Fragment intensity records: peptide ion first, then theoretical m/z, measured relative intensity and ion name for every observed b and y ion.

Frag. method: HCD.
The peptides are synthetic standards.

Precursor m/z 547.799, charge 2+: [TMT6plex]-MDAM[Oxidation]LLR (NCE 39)
175.119 100 y(1)
288.203 9 y(2)
361.211 12 b(1)
401.287 9 y(3)
476.238 54 b(2)
547.275 30 b(3)
619.360 6 y(5)
694.310 18 b(4)
807.394 8 b(5)

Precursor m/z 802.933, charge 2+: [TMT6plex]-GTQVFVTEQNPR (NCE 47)
175.119 35 y(1)
272.172 51 y(2)
287.192 30 b(1)
386.215 11 y(3)
388.239 36 b(2)
514.273 23 y(4)
516.298 100 b(3)
615.366 75 b(4)
643.316 4 y(5)
744.363 5 y(6)
762.435 39 b(5)
843.432 4 y(7)
861.503 10 b(6)
962.551 3 b(7)
990.500 4 y(8)
1089.569 2 y(9)
1091.593 2 b(8)

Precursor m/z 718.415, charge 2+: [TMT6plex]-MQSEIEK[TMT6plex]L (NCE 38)
361.211 91 b(1)
489.269 67 b(2)
489.360 77 y(2)
576.301 28 b(3)
618.402 57 y(3)
652.868 54 b(7)²⁺
705.344 100 b(4)
731.486 43 y(4)
818.428 44 b(5)
860.529 18 y(5)
947.471 54 b(6)
1075.620 35 y(7)

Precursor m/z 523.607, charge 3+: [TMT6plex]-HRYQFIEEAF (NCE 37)
166.086 58 y(1)
237.123 6 y(2)
343.700 2 b(3)²⁺
407.730 11 b(4)²⁺
481.264 28 b(5)²⁺
537.806 27 b(6)²⁺
602.327 100 b(7)²⁺
666.849 78 b(8)²⁺
702.367 9 b(9)²⁺
814.452 3 b(4)
961.521 10 b(5)
1074.605 4 b(6)
1203.647 5 b(7)

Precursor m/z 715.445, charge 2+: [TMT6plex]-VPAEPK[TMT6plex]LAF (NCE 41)
329.239 100 b(1)
426.291 4 b(2)
497.328 9 b(3)
540.845 10 b(6)²⁺
551.329 1 y(8)²⁺
597.387 5 b(7)²⁺
626.371 24 b(4)
632.905 2 b(8)²⁺
707.465 8 y(4)
804.518 97 y(5)
933.561 11 y(6)
1004.598 6 y(7)
1101.651 57 y(8)

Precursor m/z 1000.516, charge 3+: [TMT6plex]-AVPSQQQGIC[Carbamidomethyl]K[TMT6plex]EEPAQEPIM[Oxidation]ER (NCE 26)
175.119 17 y(1)
301.207 20 b(1)
304.162 3 y(2)
400.276 96 b(2)
451.197 3 y(3)
584.361 3 b(4)
661.334 30 y(5)
712.419 4 b(5)
790.376 7 y(6)
828.469 13 b(11)²⁺
840.478 3 b(6)
851.438 5 y(12)²⁺
892.990 32 b(12)²⁺
918.435 3 y(7)
931.453 7 y(13)²⁺
957.511 100 b(13)²⁺
968.536 7 b(7)
987.995 4 y(14)²⁺
1016.506 12 y(15)²⁺
1025.558 4 b(8)
1041.556 8 b(15)²⁺
1080.535 4 y(16)²⁺
1086.525 26 y(9)
1105.586 11 b(16)²⁺
1138.642 3 b(9)
1144.564 4 y(17)²⁺
1170.107 43 b(17)²⁺
1215.567 7 y(10)
1275.175 3 b(19)²⁺
1300.636 64 y(20)²⁺
1344.610 3 y(11)
1350.170 13 y(21)²⁺
1413.214 11 b(21)²⁺

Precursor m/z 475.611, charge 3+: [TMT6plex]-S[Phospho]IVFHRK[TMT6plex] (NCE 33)
266.692 9 y(2)²⁺
335.222 23 y(3)²⁺
376.276 37 y(1)
397.169 18 b(1)
408.756 100 y(4)²⁺
447.228 3 b(5)²⁺
458.290 27 y(5)²⁺
510.253 2 b(2)
514.832 30 y(6)²⁺
525.278 9 b(6)²⁺
609.321 16 b(3)
756.389 4 b(4)

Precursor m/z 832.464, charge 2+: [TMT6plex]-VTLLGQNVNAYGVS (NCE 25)
205.118 18 y(2)
262.140 9 y(3)
329.239 9 b(1)
425.203 36 y(4)
430.286 9 b(2)
543.370 27 b(3)
610.283 9 y(6)
656.454 82 b(4)
713.476 18 b(5)
841.534 55 b(6)
955.577 55 b(7)
1054.646 100 b(8)
1168.689 36 b(9)
1239.726 73 b(10)
1402.789 9 b(11)
1459.811 9 b(12)

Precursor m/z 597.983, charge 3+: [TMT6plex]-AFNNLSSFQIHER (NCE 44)
175.119 39 y(1)
221.114 7 y(3)²⁺
277.656 3 y(4)²⁺
301.207 50 b(1)
304.162 13 y(2)
441.220 28 y(3)
448.276 49 b(2)
554.305 25 y(4)
562.319 96 b(3)
676.362 100 b(4)
682.363 12 y(5)
789.446 7 b(5)
829.432 11 y(6)
876.478 3 b(6)
916.464 13 y(7)
963.510 3 b(7)
1003.496 20 y(8)

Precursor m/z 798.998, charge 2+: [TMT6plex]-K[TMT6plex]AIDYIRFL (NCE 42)
279.170 6 y(2)
435.271 9 y(3)
443.792 100 b(4)²⁺
525.323 30 b(5)²⁺
548.355 5 y(4)
581.865 13 b(6)²⁺
587.428 21 b(1)
658.465 11 b(2)
659.916 9 b(7)²⁺
711.419 73 y(5)
733.450 2 b(8)²⁺
771.549 6 b(3)
826.446 4 y(6)
886.576 37 b(4)
939.530 3 y(7)
1010.567 5 y(8)
1049.640 7 b(5)
1162.724 3 b(6)